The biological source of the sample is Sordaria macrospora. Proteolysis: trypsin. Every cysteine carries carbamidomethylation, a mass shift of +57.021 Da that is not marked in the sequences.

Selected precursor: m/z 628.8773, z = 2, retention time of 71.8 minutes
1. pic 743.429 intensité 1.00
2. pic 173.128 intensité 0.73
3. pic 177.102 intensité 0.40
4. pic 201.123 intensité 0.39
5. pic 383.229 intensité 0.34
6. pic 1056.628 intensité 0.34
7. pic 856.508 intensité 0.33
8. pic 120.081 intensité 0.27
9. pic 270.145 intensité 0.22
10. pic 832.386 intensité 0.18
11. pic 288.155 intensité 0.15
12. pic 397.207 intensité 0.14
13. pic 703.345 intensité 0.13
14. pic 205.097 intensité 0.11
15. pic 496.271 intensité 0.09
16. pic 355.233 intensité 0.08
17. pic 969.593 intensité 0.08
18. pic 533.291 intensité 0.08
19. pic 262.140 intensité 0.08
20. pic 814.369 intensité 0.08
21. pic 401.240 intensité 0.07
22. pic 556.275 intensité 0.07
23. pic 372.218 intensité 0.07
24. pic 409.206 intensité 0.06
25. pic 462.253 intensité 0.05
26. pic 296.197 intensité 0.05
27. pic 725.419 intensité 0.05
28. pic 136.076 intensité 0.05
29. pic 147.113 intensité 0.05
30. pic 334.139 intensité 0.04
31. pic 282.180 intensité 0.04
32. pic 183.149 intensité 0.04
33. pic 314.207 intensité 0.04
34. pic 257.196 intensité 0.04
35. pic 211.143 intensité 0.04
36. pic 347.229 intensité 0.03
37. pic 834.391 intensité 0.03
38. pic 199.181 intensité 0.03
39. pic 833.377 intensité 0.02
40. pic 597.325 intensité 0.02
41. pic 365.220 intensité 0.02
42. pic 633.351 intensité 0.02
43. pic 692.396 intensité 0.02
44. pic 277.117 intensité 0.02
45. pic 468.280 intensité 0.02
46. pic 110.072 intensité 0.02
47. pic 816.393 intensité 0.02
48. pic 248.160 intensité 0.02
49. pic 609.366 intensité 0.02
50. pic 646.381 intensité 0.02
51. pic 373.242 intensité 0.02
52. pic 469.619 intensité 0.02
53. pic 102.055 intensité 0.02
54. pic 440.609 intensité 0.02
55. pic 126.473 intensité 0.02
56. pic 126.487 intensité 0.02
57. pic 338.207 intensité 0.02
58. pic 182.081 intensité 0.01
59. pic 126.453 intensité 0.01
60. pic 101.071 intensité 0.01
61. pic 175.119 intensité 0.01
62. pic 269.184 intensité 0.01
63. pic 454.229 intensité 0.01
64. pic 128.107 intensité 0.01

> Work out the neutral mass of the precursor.
The expression (m/z − 1.00728) × 2 evaluates to 1255.740 Da.

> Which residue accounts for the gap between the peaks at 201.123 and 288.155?
With a residue mass of 87.032, serine (S) matches the gap of 87.032.

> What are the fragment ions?
- 147.113: y1
- 248.160: y2
- 347.229: y3
- 462.253: y4
- 533.291: y5
- 646.381: y6
- 743.429: y7
- 372.218: y7^2
- 856.508: y8
- 969.593: y9
- 1056.628: y10
- 201.123: b2
- 288.155: b3
- 401.240: b4
- 725.419: y7-H2O
- 270.145: b3-H2O
- 383.229: b4-H2O
- 173.128: a2
- 373.242: a4
- 183.149: int. LP-CO
- 211.143: int. LP
- 282.180: int. PLA
- 296.197: int. ISI-H2O
- 314.207: int. ISI
- 397.207: int. PLAD
- 597.325: int. PLADVT

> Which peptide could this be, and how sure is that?
SISILPLADVTK (near certain, 99%)

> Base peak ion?
The peak at m/z 743.429 belongs to y7, i.e. the last 7 residues (PLADVTK), charge 1+.

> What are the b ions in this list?
b2, b3 and b4.

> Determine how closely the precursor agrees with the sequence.
+1.0 ppm, based on a calculated m/z of 628.8767.

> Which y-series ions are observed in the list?
y1, y2, y3, y4, y5, y6, y7, y8, y9 and y10.